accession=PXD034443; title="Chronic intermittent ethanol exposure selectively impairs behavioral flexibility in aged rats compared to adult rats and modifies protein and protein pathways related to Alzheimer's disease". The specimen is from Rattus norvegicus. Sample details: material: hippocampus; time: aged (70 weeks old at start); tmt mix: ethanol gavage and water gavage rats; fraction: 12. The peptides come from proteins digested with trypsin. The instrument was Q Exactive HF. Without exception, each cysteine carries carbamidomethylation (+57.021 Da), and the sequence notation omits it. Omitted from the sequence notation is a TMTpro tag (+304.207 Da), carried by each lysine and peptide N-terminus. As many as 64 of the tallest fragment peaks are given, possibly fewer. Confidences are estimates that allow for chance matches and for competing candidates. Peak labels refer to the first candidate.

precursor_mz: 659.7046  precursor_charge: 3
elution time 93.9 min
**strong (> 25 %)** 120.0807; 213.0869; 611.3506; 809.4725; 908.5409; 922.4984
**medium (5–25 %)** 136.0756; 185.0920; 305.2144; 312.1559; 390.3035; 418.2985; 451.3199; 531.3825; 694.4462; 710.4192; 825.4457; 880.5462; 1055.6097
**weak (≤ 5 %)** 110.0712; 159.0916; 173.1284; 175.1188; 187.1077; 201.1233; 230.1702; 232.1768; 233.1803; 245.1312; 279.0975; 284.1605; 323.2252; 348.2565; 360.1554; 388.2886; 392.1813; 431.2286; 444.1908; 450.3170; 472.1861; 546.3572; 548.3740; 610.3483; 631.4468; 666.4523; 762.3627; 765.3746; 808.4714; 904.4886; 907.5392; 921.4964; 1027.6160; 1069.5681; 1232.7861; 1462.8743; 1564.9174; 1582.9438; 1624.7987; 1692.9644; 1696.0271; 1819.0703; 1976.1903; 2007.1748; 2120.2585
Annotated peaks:
y1 +K 451.3199
y2 +C 611.3506
y3 +V 710.4192
y4 +D 825.4457
y5 +P 922.4984
y6 +F 1069.5681
b1 +I 418.2985
b2 +L 531.3825
b3 +Y 694.4462
b4 +D 809.4725
b5 +V 908.5409
b6 +F 1055.6097
y5-H2O 904.4886
a1 390.3035
a3 666.4523
a5 880.5462
a6 1027.6160
PD-CO internal 185.0920
PD internal 213.0869
YD internal 279.0975
PDV internal 312.1559
FPD internal 360.1554
LYD internal 392.1813
PDVC internal 472.1861
F immonium 120.0807
Y immonium 136.0756
intact tag 305.2144
Ranked matches:
  ILYDVFPDVCK 99%
Modified residues: only the fixed ones | Error: -0.9 ppm | Intensity explained: 86% | Cleavages seen: 10 of 10 | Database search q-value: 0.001 | Neutral mass: 1976.092 Da | Peptide ends: one end was not made by the enzyme